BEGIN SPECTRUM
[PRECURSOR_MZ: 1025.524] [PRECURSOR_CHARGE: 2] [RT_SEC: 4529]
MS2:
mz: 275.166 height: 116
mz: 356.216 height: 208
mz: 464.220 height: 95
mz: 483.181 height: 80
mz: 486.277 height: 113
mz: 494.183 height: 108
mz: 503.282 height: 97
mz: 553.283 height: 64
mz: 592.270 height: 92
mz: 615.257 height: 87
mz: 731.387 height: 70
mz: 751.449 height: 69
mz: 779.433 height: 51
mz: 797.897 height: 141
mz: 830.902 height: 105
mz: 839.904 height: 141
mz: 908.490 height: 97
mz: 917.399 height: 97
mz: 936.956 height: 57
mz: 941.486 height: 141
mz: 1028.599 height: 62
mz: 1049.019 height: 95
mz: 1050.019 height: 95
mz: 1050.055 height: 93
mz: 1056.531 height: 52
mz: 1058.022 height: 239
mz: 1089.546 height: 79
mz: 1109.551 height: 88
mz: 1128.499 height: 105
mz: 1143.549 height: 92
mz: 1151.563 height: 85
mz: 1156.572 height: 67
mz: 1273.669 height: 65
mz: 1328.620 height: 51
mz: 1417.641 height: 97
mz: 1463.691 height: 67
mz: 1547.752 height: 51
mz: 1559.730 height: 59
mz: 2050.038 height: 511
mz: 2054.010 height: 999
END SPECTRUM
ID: ELLFIYQSDPNNPMLQK - probable, 90%
Modifications: none
Formula: C93H144N22O28S
Monoisotopic mass: 2049.0241 Da
Assignments: 275.166 = y2; 941.486 = y8; 1056.531 = y9; 1143.549 = y10; 1547.752 = y13; 356.216 = b3; 503.282 = b4; 779.433 = b6; 1109.551 = b9; 1417.641 = b12-NH3; 2050.038 = p

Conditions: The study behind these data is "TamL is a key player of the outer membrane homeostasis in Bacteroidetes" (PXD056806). Origin (species): Flavobacterium johnsoniae. Digestion: trypsin. MS instrument: timsTOF Pro.